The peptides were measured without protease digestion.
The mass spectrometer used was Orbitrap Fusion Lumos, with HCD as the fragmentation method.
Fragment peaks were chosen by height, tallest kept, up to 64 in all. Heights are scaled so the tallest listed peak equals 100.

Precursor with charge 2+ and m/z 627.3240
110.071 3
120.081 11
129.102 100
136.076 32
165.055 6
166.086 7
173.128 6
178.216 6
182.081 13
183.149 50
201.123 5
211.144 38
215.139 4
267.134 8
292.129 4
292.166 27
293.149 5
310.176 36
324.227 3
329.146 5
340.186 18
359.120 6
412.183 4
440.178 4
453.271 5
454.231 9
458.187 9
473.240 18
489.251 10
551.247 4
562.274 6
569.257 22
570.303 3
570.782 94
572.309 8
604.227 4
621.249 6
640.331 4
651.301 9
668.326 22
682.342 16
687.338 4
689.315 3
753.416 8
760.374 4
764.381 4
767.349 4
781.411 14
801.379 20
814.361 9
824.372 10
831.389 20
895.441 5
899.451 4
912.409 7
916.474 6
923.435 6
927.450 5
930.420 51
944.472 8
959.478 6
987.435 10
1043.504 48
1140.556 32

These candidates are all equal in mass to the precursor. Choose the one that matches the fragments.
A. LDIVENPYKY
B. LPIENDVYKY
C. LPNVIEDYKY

Best fit: B
Per candidate, the matched b and y ions number 8 for A, 16 for B and 9 for C.

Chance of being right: 99%
What each peak is: 182.081 y1, 310.176 y2, 473.240 y3, 572.309 y4, 687.338 y5, 801.379 y6, 930.420 y7, 1043.504 y8, 1140.556 y9, 570.782 y9^2, 211.144 b2, 324.227 b3, 453.271 b4, 682.342 b6, 781.411 b7, 944.472 b8, 292.166 y2-H2O, 293.149 y2-NH3, 912.409 y7-H2O, 562.274 y9-NH3^2, 764.381 b7-NH3, 927.450 b8-NH3, 183.149 a2, 753.416 a7, 916.474 a8, 329.146 int. NDV, 340.186 int. PIE, 359.120 int. END, 454.231 int. PIEN, 458.187 int. ENDV, 569.257 int. PIEND, 668.326 int. PIENDV, 136.076 imm(Y)